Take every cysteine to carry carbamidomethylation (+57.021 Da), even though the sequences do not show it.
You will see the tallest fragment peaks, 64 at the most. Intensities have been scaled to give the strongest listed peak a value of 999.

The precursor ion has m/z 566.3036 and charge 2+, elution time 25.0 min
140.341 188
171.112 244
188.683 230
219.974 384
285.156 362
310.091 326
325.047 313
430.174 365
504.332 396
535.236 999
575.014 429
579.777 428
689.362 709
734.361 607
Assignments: 535.236 (y(4)), 734.361 (y(6)), 171.112 (b(2)), 285.156 (b(3))
ID: LGNLAKPCMK (90%)
Modified residues: only the fixed ones
Molecular formula: C48H86N14O13S2
Monoisotopic mass: 1130.5940 Da
Mass error: -1.2 ppm
Share of listed intensity explained: 37%
Observed mass: 1130.593 Da

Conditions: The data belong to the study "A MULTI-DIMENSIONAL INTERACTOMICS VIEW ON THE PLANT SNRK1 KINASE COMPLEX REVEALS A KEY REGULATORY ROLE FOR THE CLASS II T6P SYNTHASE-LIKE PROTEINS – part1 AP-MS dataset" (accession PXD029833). Species sampled: Arabidopsis thaliana. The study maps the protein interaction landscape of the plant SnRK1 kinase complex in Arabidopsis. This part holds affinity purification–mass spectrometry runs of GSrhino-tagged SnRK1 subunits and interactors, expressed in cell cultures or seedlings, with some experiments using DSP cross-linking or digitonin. The digest was prepared with trypsin.